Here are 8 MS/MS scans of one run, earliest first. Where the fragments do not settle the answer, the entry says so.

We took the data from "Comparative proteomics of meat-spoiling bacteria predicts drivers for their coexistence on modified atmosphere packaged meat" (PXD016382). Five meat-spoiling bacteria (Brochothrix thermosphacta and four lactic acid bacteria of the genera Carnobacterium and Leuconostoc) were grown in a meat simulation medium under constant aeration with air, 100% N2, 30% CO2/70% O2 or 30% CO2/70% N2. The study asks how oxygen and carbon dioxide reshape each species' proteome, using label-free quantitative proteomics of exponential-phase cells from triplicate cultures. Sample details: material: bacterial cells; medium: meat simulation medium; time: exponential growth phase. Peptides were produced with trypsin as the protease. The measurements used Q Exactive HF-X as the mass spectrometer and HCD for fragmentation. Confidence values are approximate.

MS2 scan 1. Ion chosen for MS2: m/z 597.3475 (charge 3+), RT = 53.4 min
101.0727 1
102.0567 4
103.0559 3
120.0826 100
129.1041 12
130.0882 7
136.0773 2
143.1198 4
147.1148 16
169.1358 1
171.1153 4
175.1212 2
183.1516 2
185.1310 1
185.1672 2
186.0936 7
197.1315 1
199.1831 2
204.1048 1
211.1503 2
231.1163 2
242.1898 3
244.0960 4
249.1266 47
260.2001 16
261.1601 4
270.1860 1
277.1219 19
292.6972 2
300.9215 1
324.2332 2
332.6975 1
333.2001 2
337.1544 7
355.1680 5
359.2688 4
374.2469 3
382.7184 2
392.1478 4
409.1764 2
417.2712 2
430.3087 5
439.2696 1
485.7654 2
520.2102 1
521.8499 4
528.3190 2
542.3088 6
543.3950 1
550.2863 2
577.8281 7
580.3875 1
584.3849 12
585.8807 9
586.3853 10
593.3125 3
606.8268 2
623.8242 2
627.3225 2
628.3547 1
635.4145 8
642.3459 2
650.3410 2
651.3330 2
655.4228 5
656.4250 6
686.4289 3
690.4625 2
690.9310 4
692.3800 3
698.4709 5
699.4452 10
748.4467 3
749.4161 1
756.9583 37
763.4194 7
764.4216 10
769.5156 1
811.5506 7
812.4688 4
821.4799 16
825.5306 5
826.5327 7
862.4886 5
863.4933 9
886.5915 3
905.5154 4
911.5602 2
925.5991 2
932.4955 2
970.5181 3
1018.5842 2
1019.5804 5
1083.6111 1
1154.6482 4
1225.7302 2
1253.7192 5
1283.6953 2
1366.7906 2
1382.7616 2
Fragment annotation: 101.0727 is imm. Q, 102.0567 is imm. E, 120.0826 is imm. F, 129.1041 is y1-H2O, 130.0882 is y1-NH3, 143.1198 is AV-CO internal, 147.1148 is y1, 169.1358 is PV-CO internal, 171.1153 is AV internal, 185.1310 is IA internal, 197.1315 is PV internal, 242.1898 is y2-H2O, 244.0960 is DQ internal, 249.1266 is a2, 260.2001 is y2, 277.1219 is b2, 359.2688 is y3, 392.1478 is b3, 430.3087 is y4, 520.2102 is b4, 521.8499 is y9^2+, 543.3950 is y5, 550.2863 is b9^2+, 585.8807 is y10^2+, 586.3853 is y10^2+ 13C, 623.8242 is b10^2+, 635.4145 is y11^2+, 690.4625 is y6, 690.9310 is y12-NH3^2+, 699.4452 is y12^2+, 748.4467 is y13-NH3^2+, 756.9583 is y13^2+, 812.4688 is y14-H2O^2+, 821.4799 is y14^2+, 886.5915 is y8
Sequence: FEDQVQRPVFIAVLK isolated at M+1 (confidence 99%)
Modifications: none
Formula: C84H133N21O22
Calculated mass: 1787.9934 Da
Intensity explained: 62%
Observed mass: 1789.021 Da (M+1 peak)

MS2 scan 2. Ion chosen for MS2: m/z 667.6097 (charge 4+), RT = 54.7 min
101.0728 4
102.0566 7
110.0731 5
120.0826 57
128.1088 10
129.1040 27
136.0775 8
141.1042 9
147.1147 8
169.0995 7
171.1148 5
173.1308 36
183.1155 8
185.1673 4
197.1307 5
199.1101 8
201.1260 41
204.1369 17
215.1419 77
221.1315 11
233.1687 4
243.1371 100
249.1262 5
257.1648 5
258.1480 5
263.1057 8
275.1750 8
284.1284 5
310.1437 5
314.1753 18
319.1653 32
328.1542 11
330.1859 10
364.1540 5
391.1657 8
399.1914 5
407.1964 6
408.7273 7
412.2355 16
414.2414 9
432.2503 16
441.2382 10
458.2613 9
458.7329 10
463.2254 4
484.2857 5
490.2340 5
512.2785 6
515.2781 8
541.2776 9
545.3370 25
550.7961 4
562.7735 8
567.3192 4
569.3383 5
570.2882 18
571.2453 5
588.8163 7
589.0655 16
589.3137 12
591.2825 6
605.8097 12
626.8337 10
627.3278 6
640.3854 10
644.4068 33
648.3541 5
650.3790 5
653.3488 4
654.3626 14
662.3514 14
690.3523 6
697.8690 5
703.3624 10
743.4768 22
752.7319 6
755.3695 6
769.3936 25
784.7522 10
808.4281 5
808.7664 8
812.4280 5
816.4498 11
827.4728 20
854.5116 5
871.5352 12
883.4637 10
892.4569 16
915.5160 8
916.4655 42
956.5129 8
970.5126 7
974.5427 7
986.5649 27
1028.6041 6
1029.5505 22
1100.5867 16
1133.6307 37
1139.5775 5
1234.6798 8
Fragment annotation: 101.0728 is imm. Q, 102.0566 is imm. E, 110.0731 is imm. H, 120.0826 is imm. F, 129.1040 is y1-H2O, 147.1147 is y1, 215.1419 is a2, 243.1371 is b2, 257.1648 is y2-H2O, 258.1480 is y2-NH3, 275.1750 is y2, 284.1284 is PGE internal, 310.1437 is PTE-H2O internal, 314.1753 is b3, 328.1542 is PTE internal, 399.1914 is EAPT internal, 412.2355 is y3, 441.2382 is PTEI internal, 458.7329 is y7^2+, 484.2857 is a5, 512.2785 is b5, 515.2781 is y8^2+, 541.2776 is y4, 550.7961 is y9^2+, 569.3383 is PTEIK internal, 571.2453 is PGETAD internal, 588.8163 is y21^4+, 589.0655 is y21^4+ 13C, 589.3137 is y21^4+ 13C2, 654.3626 is y5, 769.3936 is y6, 784.7522 is y21^3+, 808.4281 is y22^3+, 808.7664 is y22^3+ 13C, 892.4569 is y16^2+, 916.4655 is y7, 956.5129 is y17^2+, 1029.5505 is y8, 1100.5867 is y9
Sequence: LEAPTEIKPGETADLALFDLEHQK isolated at M+2 (confidence 99%)
Modifications: none
Formula: C119H189N29O40
Calculated mass: 2664.3647 Da
Intensity explained: 48%
Observed mass: 2666.410 Da (M+2 peak)

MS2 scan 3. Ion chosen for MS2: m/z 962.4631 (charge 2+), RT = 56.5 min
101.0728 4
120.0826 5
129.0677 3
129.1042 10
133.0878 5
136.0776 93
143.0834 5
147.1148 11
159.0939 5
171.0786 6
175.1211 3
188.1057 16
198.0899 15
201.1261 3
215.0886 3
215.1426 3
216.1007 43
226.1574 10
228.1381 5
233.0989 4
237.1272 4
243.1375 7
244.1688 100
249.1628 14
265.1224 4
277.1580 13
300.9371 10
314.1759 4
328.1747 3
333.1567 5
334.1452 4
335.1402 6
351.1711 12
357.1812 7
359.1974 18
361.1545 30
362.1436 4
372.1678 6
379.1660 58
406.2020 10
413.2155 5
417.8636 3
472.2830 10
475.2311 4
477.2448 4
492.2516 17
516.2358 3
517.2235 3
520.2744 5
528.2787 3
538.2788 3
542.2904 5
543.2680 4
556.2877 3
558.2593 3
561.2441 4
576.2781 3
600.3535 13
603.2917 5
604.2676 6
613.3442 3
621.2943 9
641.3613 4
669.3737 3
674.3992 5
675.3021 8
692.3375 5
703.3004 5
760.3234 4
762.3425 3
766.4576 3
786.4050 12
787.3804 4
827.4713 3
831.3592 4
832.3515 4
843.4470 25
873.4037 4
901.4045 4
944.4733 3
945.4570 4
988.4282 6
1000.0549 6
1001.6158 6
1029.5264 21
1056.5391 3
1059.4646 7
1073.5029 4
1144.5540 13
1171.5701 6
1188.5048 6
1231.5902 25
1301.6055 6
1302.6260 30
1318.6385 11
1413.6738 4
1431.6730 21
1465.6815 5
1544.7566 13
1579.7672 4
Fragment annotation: 101.0728 is imm. Q, 129.1042 is y1-H2O, 136.0776 is imm. Y, 147.1148 is y1, 159.0939 is imm. W, 188.1057 is a2, 198.0899 is b2-H2O, 215.1426 is LE-CO internal, 216.1007 is b2, 226.1574 is y2-H2O, 237.1272 is TY-CO internal, 243.1375 is LE internal, 244.1688 is y2, 249.1628 is YL-CO internal, 265.1224 is TY internal, 277.1580 is YL internal, 314.1759 is LEA internal, 351.1711 is a3, 357.1812 is QID internal, 359.1974 is y3, 361.1545 is b3-H2O, 362.1436 is b3-NH3, 379.1660 is b3, 406.2020 is YLE internal, 472.2830 is y4, 492.2516 is b4, 604.2676 is b5-NH3, 621.2943 is b5, 675.3021 is b6-NH3, 692.3375 is b6, 762.3425 is b7-NH3, 843.4470 is y7, 1029.5264 is y8, 1144.5540 is y9, 1231.5902 is y10, 1302.6260 is y11, 1413.6738 is y12-H2O, 1431.6730 is y12, 1544.7566 is y13
Sequence: NTYLEASDWGWQIDPK isolated at M+1 (confidence 99%)
Modifications: none
Formula: C88H123N21O28
Calculated mass: 1921.8846 Da
Intensity explained: 71%
Observed mass: 1922.912 Da (M+1 peak)

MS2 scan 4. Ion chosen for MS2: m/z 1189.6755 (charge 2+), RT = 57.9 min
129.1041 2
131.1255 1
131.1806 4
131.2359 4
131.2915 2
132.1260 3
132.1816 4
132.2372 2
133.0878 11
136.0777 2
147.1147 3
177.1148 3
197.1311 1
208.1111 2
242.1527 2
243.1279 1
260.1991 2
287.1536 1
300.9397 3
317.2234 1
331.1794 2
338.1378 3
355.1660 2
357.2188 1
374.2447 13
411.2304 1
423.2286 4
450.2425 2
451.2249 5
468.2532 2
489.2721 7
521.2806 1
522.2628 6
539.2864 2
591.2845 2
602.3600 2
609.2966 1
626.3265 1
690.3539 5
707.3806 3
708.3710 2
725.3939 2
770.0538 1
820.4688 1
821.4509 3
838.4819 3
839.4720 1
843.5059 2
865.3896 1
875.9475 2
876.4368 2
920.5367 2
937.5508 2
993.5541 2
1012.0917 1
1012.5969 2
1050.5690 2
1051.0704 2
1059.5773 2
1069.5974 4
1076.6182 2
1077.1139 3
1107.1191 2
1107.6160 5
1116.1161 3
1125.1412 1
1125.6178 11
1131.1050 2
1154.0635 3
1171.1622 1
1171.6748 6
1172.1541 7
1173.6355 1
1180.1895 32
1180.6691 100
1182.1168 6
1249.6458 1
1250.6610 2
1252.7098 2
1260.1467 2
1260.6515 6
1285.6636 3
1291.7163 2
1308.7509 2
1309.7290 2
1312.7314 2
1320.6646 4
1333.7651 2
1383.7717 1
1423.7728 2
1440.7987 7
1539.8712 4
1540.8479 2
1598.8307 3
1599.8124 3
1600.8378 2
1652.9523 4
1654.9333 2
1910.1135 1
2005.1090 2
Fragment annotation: 129.1041 is y1-H2O, 147.1147 is y1, 208.1111 is b2-H2O, 260.1991 is y2, 338.1378 is b3-NH3, 355.1660 is b3, 357.2188 is y3-NH3, 374.2447 is y3, 411.2304 is PEIA internal, 450.2425 is b4-H2O, 451.2249 is b4-NH3, 468.2532 is b4, 489.2721 is y4, 521.2806 is b5-H2O, 522.2628 is b5-NH3, 539.2864 is b5, 602.3600 is y5, 609.2966 is b6-NH3, 626.3265 is b6, 707.3806 is b7-H2O, 708.3710 is b7-NH3, 725.3939 is b7, 820.4688 is b8-H2O, 821.4509 is b8-NH3, 838.4819 is b8, 843.5059 is y7, 937.5508 is b9, 993.5541 is b19-H2O^2+, 1012.0917 is y19^2+, 1012.5969 is y19^2+ 13C, 1050.5690 is b20-H2O^2+, 1051.0704 is b20-NH3^2+, 1059.5773 is b20^2+, 1069.5974 is y9, 1076.6182 is y20^2+, 1077.1139 is y20^2+ 13C, 1107.1191 is b21-H2O^2+, 1107.6160 is b21-NH3^2+, 1116.1161 is b21^2+, 1125.1412 is y21^2+, 1180.6691 is precursor-NH3^2+, 1291.7163 is b13-NH3, 1308.7509 is b13, 1312.7314 is y11, 1383.7717 is y12, 1423.7728 is y13-NH3, 1440.7987 is y13, 1539.8712 is y14, 1652.9523 is y15, 1910.1135 is y18
Sequence: QPEIASVLVGASRPEQLIDNIK isolated at M+1 (confidence 99%)
Modifications: none
Formula: C104H177N29O34
Calculated mass: 2376.3013 Da
Intensity explained: 57%
Observed mass: 2377.336 Da (M+1 peak)

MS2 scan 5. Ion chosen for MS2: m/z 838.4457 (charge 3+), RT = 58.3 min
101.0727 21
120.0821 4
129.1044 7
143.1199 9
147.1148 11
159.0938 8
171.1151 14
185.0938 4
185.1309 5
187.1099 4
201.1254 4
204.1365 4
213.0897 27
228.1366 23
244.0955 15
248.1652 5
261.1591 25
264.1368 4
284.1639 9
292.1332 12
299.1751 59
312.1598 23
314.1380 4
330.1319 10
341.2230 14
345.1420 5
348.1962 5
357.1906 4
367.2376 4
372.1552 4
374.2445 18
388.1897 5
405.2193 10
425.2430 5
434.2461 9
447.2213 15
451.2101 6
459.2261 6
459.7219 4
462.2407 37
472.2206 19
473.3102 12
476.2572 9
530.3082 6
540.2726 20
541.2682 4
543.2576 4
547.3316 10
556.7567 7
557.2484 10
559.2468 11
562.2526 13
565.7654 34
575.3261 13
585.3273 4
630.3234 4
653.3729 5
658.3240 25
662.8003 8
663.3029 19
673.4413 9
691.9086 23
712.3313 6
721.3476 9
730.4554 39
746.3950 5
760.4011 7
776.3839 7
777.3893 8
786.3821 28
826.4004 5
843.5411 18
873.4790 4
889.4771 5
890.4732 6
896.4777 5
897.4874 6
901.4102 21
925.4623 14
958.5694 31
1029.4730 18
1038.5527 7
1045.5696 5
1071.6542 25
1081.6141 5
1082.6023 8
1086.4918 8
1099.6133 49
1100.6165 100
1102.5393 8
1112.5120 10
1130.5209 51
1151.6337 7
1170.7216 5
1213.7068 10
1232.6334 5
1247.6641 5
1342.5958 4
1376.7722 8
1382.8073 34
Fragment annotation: 101.0727 is imm. Q, 129.1044 is y1-H2O, 147.1148 is y1, 261.1591 is y2, 312.1598 is PDV internal, 314.1380 is TPD internal, 345.1420 is DQT internal, 357.1906 is b3, 372.1552 is QDQ internal, 374.2445 is y3, 425.2430 is PDVL internal, 451.2101 is b8^2+, 472.2206 is b4, 473.3102 is y4, 540.2726 is PDVLD internal, 556.7567 is b10-H2O^2+, 557.2484 is b10-NH3^2+, 565.7654 is b10^2+, 658.3240 is b6, 662.8003 is b12-H2O^2+, 663.3029 is b12-H2O^2+ 13C, 691.9086 is y13^2+, 712.3313 is b13-H2O^2+, 721.3476 is b13^2+, 730.4554 is y7, 786.3821 is b7, 843.5411 is y8, 901.4102 is b8, 958.5694 is y9, 1029.4730 is b9, 1071.6542 is y10, 1112.5120 is b10-H2O, 1130.5209 is b10, 1170.7216 is y11, 1342.5958 is b12, 1382.8073 is y13
Sequence: RAEN(+0.98)SVQDQTPDVLDIGSLVINK isolated at M+1 (confidence 90%)
Modifications: deamidation on N4
Formula: C106H178N30O40
Calculated mass: 2511.2817 Da
Intensity explained: 46%
Observed mass: 2512.315 Da (M+1 peak)

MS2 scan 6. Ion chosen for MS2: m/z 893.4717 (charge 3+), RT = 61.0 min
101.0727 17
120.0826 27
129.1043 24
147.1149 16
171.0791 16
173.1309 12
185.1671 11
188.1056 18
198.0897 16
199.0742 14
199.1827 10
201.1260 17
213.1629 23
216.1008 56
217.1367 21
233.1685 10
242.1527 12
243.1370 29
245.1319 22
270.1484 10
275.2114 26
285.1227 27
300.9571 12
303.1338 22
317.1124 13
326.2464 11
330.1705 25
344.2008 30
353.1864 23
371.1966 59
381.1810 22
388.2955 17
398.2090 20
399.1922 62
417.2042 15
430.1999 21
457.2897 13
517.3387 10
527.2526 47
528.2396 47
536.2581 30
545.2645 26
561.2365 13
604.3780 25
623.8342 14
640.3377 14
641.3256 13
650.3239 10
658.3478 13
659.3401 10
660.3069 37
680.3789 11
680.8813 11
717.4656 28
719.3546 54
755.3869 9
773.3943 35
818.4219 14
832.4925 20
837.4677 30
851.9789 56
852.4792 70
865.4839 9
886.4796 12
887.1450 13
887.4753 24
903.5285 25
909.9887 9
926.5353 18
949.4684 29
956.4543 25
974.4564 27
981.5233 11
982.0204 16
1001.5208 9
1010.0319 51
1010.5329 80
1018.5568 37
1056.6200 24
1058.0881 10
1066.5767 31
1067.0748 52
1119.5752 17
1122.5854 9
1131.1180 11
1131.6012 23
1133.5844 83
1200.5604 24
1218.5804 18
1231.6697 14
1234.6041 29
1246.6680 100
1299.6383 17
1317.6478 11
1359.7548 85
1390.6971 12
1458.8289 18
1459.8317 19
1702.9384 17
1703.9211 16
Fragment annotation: 101.0727 is a1, 120.0826 is imm. F, 129.1043 is y1-H2O, 147.1149 is y1, 173.1309 is SL-CO internal, 185.1671 is VI-CO internal, 188.1056 is a2, 198.0897 is b2-H2O, 199.0742 is b2-NH3, 201.1260 is SL internal, 213.1629 is VI internal, 216.1008 is b2, 217.1367 is PF-CO internal, 243.1370 is LE internal, 245.1319 is PF internal, 275.2114 is y2, 285.1227 is b3-H2O, 303.1338 is b3, 317.1124 is GGSD internal, 326.2464 is VIL internal, 330.1705 is SLE internal, 344.2008 is PFV internal, 388.2955 is y3, 398.2090 is b4-H2O, 399.1922 is b4-NH3, 417.2042 is SSLE internal, 457.2897 is PFVI internal, 517.3387 is y4, 527.2526 is b5-H2O, 528.2396 is b5-NH3, 545.2645 is b5, 604.3780 is y5, 623.8342 is y11^2+, 640.3377 is b6-H2O, 641.3256 is b6-NH3, 658.3478 is b6, 680.3789 is y12^2+, 680.8813 is y12^2+ 13C, 717.4656 is y6, 832.4925 is y7, 851.9789 is y15^2+, 852.4792 is y15^2+ 13C, 903.5285 is y8, 956.4543 is b10-H2O, 974.4564 is b10, 981.5233 is y18^2+, 982.0204 is y18^2+ 13C, 1001.5208 is y9-NH3, 1010.0319 is y19^2+, 1010.5329 is y19^2+ 13C, 1018.5568 is y9, 1066.5767 is y20^2+, 1067.0748 is y20^2+ 13C, 1122.5854 is y21-NH3^2+, 1133.5844 is y10, 1200.5604 is b12-H2O, 1218.5804 is b12, 1246.6680 is y11, 1299.6383 is b13-H2O, 1317.6478 is b13, 1359.7548 is y12, 1458.8289 is y13, 1459.8317 is y13 13C, 1702.9384 is y15
Sequence: QSSLELGGSDPFVILDDADLSEIKK isolated at M+2 (confidence 99%)
Modifications: none
Formula: C117H190N28O43
Calculated mass: 2675.3542 Da
Intensity explained: 72%
Observed mass: 2677.393 Da (M+2 peak)

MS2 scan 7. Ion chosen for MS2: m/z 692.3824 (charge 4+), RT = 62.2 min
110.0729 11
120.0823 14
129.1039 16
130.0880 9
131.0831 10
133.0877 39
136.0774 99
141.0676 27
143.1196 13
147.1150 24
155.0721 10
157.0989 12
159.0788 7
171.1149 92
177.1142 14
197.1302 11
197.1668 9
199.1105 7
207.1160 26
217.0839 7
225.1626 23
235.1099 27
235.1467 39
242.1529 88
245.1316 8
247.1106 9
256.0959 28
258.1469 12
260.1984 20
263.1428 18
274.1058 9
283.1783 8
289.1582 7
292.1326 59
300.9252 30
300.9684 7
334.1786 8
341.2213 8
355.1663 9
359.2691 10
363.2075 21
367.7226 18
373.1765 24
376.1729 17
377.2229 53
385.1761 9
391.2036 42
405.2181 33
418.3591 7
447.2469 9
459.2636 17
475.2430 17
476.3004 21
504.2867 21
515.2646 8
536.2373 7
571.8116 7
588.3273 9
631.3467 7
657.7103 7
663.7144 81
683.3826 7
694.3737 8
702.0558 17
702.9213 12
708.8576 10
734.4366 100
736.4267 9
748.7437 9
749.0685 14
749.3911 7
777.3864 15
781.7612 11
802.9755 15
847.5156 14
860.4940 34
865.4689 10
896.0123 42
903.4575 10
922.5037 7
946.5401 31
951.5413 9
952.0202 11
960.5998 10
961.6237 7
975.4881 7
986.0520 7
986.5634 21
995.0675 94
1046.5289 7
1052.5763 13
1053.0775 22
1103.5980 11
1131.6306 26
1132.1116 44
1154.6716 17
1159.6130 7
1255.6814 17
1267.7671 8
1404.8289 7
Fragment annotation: 110.0729 is imm. H, 120.0823 is imm. F, 129.1039 is y1-H2O, 130.0880 is y1-NH3, 131.0831 is GT-CO internal, 136.0774 is imm. Y, 141.0676 is GT-H2O internal, 143.1196 is a2, 147.1150 is y1, 157.0989 is VG internal, 159.0788 is GT internal, 171.1149 is b2, 199.1105 is PT internal, 207.1160 is AY-CO internal, 217.0839 is TD internal, 235.1099 is AY internal, 235.1467 is YV-CO internal, 242.1529 is b3, 245.1316 is PF internal, 256.0959 is GTD-H2O internal, 258.1469 is VGT internal, 260.1984 is y2, 263.1428 is YV internal, 274.1058 is GTD internal, 292.1326 is GAY internal, 334.1786 is AYV internal, 359.2691 is y3, 367.7226 is y6^2+, 373.1765 is VGTD internal, 376.1729 is PFM internal, 377.2229 is a4, 385.1761 is DPTA internal, 391.2036 is GAYV internal, 405.2181 is b4, 475.2430 is PFMV internal, 504.2867 is b5, 588.3273 is PFMVL internal, 663.7144 is y18^3+, 702.0558 is y19^3+, 702.9213 is y12^2+, 734.4366 is y6, 749.3911 is a8, 777.3864 is b8, 802.9755 is y14^2+, 847.5156 is y7, 860.4940 is y15^2+, 896.0123 is y16^2+, 903.4575 is b18^2+, 922.5037 is precursor^3+, 946.5401 is y17^2+, 960.5998 is y8, 975.4881 is b10, 986.0520 is y18-H2O^2+, 986.5634 is y18-NH3^2+, 995.0675 is y18^2+, 1046.5289 is b11, 1052.5763 is y19^2+, 1053.0775 is y19^2+ 13C, 1131.6306 is y21^2+, 1154.6716 is y10, 1267.7671 is y11, 1404.8289 is y12
Sequence: IGAYVGTDPTADSLHLGHLIPFMVLK isolated at M+1 (confidence 99%)
Modifications: none
Formula: C128H201N31O35S
Calculated mass: 2764.4622 Da
Intensity explained: 77%
Observed mass: 2765.500 Da (M+1 peak)

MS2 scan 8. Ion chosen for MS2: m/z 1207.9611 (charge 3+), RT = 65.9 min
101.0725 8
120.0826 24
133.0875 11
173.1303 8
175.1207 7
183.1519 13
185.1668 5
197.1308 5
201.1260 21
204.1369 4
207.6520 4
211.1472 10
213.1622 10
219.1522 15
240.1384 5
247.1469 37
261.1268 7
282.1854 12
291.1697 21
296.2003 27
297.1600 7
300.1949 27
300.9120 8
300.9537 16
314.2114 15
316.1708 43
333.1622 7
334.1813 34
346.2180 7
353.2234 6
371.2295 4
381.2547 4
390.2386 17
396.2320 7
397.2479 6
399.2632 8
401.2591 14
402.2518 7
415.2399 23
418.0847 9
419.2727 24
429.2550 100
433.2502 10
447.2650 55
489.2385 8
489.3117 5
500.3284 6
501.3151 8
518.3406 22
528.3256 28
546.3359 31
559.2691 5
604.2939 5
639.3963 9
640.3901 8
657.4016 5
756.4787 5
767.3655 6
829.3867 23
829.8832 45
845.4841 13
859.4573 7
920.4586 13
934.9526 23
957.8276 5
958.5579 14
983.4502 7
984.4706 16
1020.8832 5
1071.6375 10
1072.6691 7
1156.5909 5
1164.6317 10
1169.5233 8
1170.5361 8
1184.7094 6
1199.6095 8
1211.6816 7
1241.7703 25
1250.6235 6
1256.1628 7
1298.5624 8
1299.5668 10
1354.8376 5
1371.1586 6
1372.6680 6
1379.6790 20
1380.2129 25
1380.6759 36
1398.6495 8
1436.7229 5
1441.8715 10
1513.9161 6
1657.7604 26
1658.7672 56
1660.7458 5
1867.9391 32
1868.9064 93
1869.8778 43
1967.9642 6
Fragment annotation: 101.0725 is imm. Q, 120.0826 is imm. F, 204.1369 is y2, 291.1697 is y3, 333.1622 is b3, 390.2386 is y4, 489.3117 is y5, 845.4841 is y8, 958.5579 is y9, 1071.6375 is y10, 1184.7094 is y11, 1241.7703 is y12, 1354.8376 is y13, 1379.6790 is b27-H2O^2+, 1380.2129 is b27-NH3^2+, 1436.7229 is b28-H2O^2+, 1441.8715 is y14, 1660.7458 is b15-H2O
Sequence: FGQPTDKFPTNMAQN(+0.98)GNTSAASIGLLLNELVVSGK isolated at M+1 (confidence 60%); or FGQPTDKFPTNMAQNGN(+0.98)TSAASIGLLLNELVVSGK isolated at M+1 (confidence 15%); or FGQPTDKFPTN(+0.98)MAQNGNTSAASIGLLLNELVVSGK isolated at M+1 (confidence 10%)
Observed mass: 3620.861 Da (M+1 peak)